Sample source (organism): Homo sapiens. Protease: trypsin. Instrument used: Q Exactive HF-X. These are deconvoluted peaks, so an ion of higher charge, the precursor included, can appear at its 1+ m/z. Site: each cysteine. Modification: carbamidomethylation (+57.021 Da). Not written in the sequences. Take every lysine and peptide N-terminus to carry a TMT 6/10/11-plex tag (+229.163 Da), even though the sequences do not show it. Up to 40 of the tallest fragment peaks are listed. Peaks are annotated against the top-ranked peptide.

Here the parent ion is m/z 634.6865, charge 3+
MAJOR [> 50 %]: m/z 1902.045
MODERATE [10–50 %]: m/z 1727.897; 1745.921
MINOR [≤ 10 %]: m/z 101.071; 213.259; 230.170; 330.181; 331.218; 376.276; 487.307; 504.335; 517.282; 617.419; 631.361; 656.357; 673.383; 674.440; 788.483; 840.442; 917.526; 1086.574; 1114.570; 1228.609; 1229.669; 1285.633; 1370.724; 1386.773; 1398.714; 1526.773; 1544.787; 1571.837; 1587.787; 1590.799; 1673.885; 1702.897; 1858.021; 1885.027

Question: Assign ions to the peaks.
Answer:
m/z 101.071: immonium Q
m/z 230.170: whole tag
m/z 331.218: b1+
m/z 376.276: y1+
m/z 487.307: y2-NH3+
m/z 504.335: y2+
m/z 517.282: b3+
m/z 617.419: y3+
m/z 656.357: b4-NH3+
m/z 673.383: b4+
m/z 674.440: y4+
m/z 788.483: y5+
m/z 840.442: b6-NH3+
m/z 917.526: y6+
m/z 1086.574: a8+
m/z 1114.570: b8+
m/z 1228.609: b9+
m/z 1229.669: y9+
m/z 1285.633: b10+
m/z 1370.724: a11+
m/z 1398.714: b11+
m/z 1526.773: b12+
m/z 1571.837: y12+
m/z 1902.045: prec+

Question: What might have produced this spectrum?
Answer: TGERPSQENGIQK 0.99

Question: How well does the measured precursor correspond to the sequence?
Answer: Calc. m/z 634.6864, error +0.2 ppm.